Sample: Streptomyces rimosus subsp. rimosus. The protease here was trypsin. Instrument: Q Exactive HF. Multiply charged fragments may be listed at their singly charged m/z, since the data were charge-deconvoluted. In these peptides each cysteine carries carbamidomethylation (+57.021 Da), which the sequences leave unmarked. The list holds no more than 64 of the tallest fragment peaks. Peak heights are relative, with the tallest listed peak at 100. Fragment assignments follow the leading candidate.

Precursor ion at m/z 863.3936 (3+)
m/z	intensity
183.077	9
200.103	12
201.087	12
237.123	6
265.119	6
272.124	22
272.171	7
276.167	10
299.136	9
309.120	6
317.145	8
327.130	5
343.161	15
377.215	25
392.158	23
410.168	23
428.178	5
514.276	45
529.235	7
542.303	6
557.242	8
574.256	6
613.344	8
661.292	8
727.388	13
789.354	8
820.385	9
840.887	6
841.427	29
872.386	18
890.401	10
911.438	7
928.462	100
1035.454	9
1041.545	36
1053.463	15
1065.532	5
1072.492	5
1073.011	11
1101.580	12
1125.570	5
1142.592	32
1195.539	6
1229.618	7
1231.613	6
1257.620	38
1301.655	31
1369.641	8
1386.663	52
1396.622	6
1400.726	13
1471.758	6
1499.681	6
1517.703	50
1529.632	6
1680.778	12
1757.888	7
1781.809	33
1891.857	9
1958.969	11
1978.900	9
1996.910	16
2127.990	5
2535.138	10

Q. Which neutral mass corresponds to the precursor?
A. That works out to 2587.159 Da: (m/z − 1.00728) × 3.

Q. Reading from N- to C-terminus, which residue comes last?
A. It is arginine (R).

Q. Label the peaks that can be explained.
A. 183.077 b2-NH3 | 200.103 b2 | 237.123 int(TY-CO) | 265.119 int(TY) | 276.167 y2 | 299.136 int(SQT-H2O) | 317.145 int(SQT) | 327.130 b4-NH3 | 377.215 y3 | 428.178 b5-NH3 | 514.276 y4 | 613.344 y5 | 661.292 b7-H2O | 727.388 y6 | 789.354 b8-H2O | 840.887 y14 2+ | 841.427 y7 | 890.401 b9-H2O | 911.438 y8-NH3 | 928.462 y8 | 1041.545 y9 | 1053.463 b10-H2O | 1072.492 y18 2+ | 1125.570 y10-NH3 | 1142.592 y10 | 1257.620 y11 | 1369.641 y12-NH3 | 1386.663 y12 | 1499.681 y13-H2O | 1517.703 y13 | 1529.632 b14-H2O | 1680.778 y14 | 1781.809 y15 | 1891.857 y16-H2O | 1978.900 y17-H2O | 1996.910 y17

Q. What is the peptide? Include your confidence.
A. QAGSTFSQTYMEDTLSNNVHTTR
Estimated confidence: secure

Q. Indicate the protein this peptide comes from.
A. NAD-specific glutamate dehydrogenase (gdhB2, A0ABY3Z564), residues 721 to 743.

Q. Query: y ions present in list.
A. y2, y3, y4, y5, y6, y7, y8, y9, y10, y11, y12, y13, y14, y15, y17 and y18.

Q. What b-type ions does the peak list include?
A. b2.

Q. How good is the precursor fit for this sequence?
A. Calculation gives m/z 863.3942, hence an error of -0.7 ppm.